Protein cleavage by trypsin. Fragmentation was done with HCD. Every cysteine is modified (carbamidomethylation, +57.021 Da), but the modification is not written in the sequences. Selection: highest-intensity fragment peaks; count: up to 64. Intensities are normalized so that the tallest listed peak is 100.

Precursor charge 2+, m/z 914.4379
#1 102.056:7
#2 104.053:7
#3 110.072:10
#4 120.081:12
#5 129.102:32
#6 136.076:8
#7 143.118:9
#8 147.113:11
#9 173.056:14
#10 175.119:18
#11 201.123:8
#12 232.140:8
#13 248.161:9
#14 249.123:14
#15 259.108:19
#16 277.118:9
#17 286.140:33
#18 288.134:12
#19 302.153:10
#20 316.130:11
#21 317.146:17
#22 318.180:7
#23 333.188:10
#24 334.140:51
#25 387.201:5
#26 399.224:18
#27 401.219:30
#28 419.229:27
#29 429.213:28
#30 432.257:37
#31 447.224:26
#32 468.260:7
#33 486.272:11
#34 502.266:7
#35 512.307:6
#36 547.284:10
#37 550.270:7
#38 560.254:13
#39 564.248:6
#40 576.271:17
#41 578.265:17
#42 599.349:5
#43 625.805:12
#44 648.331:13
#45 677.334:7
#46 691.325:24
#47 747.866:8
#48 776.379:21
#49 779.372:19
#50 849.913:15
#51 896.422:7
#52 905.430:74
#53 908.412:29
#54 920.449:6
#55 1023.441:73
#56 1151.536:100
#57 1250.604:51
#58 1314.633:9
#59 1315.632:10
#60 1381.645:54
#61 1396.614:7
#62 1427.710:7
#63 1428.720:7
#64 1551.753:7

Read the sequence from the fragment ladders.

At charge 2+, a precursor m/z of 914.4379 gives a neutral mass of 1826.861 Da.

For the y series, read from the C-terminus and start from water plus a proton (19.018):
y1 175.119: +156.101 = R
y2 232.140: +57.021 = G
y3 333.188: +101.048 = T
y4 432.257: +99.069 = V
y5 547.284: +115.027 = D
y6 648.331: +101.047 = T
y7 779.372: +131.041 = M
y8 908.412: +129.040 = E
y9 1023.441: +115.029 = D
y10 1151.536: +128.095 = K
y11 1250.604: +99.068 = V
y12 1381.645: +131.041 = M
y14 1551.753: +170.108 = perhaps A + V, or G + L/I (order unknown)
Intact peptide (MH+) less the final y ion: 276.12 = perhaps E + F (order unknown)

b series, read from the N-terminus, starting from a proton (1.007):
b2 277.118: +276.111 = perhaps E + F (order unknown)
b3 334.140: +57.022 = G
b4 447.224: +113.084 = L/I
b5 578.265: +131.041 = M
b6 677.334: +99.069 = V
b8 920.449: +243.115 = perhaps D + K, or G + W, or R + S (order unknown)
b? 1396.614: +476.165 = unidentified residues

Putting the steps together: [276.111]GLMVKDEMTDVTGR. This is not a full sequence. Read L as L or I.

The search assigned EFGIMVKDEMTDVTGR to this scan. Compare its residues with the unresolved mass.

Gap 276.111 -> EF (276.111)
Calculated mass 1826.854 Da; observed 1826.861 Da.

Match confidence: firm
Interpreted peaks: 102.056 = a1, 104.053 = Imm-M, 120.081 = Imm-F, 175.119 = y1, 201.123 = int(VT), 232.140 = y2, 249.123 = a2, 259.108 = b2-18, 277.118 = b2, 302.153 = int(GIM), 316.130 = b3-18, 318.180 = int(FGI), 333.188 = y3, 334.140 = b3, 401.219 = int(GIMV), 419.229 = a4, 429.213 = b4-18, 432.257 = y4, 447.224 = b4, 547.284 = y5, 550.270 = a5, 560.254 = b5-18, 576.271 = y10^2+, 578.265 = b5, 625.805 = y11^2+, 648.331 = y6, 677.334 = b6, 691.325 = y12^2+, 747.866 = y13^2+, 776.379 = y14^2+, 779.372 = y7, 849.913 = y15^2+, 905.430 = prec-18^2+, 908.412 = y8, 920.449 = b8, 1023.441 = y9, 1151.536 = y10, 1250.604 = y11, 1381.645 = y12, 1396.614 = b12, 1551.753 = y14